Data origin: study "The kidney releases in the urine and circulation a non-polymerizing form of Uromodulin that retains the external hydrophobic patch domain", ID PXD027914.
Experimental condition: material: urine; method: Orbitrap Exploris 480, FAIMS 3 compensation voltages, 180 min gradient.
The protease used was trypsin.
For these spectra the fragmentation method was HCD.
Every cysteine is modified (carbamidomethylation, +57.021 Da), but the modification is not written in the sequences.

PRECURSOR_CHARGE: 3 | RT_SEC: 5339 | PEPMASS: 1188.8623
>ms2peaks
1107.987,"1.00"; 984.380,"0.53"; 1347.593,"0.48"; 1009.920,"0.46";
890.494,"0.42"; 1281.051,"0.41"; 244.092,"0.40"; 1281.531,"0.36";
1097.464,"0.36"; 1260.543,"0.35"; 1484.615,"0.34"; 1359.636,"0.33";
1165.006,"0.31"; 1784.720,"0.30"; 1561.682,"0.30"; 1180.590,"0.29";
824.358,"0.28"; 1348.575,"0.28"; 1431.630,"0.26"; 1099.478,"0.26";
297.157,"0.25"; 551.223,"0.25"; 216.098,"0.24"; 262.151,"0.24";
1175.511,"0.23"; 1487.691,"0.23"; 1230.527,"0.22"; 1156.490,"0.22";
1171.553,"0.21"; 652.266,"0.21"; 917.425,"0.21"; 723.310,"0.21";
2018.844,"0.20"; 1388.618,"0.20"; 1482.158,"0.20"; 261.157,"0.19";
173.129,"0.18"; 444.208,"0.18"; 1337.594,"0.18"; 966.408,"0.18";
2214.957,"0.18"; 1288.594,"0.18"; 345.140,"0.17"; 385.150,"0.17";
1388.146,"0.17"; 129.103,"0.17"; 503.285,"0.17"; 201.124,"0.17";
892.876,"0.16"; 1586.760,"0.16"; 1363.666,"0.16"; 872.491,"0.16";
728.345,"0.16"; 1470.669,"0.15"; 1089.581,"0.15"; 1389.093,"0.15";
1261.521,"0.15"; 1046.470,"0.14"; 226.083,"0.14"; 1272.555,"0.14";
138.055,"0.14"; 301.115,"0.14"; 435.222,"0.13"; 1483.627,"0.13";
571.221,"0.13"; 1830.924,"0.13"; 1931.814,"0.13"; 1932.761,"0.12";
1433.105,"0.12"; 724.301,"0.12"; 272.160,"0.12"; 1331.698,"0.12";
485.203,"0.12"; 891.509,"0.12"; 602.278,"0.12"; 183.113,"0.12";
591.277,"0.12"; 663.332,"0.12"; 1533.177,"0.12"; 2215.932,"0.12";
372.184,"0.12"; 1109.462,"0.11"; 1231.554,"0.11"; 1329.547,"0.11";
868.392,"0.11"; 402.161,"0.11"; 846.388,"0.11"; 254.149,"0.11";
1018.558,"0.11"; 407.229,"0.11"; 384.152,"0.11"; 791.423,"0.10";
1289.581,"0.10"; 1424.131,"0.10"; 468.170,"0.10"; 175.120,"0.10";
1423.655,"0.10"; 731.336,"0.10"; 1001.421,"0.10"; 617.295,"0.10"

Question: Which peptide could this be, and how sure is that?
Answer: {"VTNEGTTSTLTMNPVSFGNEHSYLCTATCESR": "very high, 99%"}

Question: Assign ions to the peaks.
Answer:
173.129,a2
175.120,y1
183.113,b2-H2O
201.124,b2
216.098,internal TN
226.083,internal NE-H2O
244.092,internal NE
262.151,y2
297.157,b3-H2O
301.115,internal NEG
345.140,internal TNE
402.161,internal TNEG
444.208,b4
551.223,y4
602.278,b6
652.266,y5
723.310,y6
824.358,y7
892.876,y15^2+
966.408,y16^2+
984.380,y8
1001.421,y17-NH3^2+
1009.920,y17^2+
1097.464,y9
1099.478,y19-NH3^2+
1107.987,y19^2+
1156.490,y20-NH3^2+
1165.006,y20^2+
1230.527,y21^2+
1260.543,y10
1281.051,y22^2+
1329.547,y11-H2O
1337.594,y23^2+
1431.630,y25^2+
1482.158,y26^2+
1484.615,y12
1784.720,y15
1931.814,y16
2018.844,y17
2214.957,y19
Probably mixed in: LASYLDKVQALEEANNDLENK (2+, m/z 1189.10): y2 261.157, b3 272.160, b4 435.222, y4 503.285, b6 663.332, b9 1018.558, y12 1359.636, y14 1586.760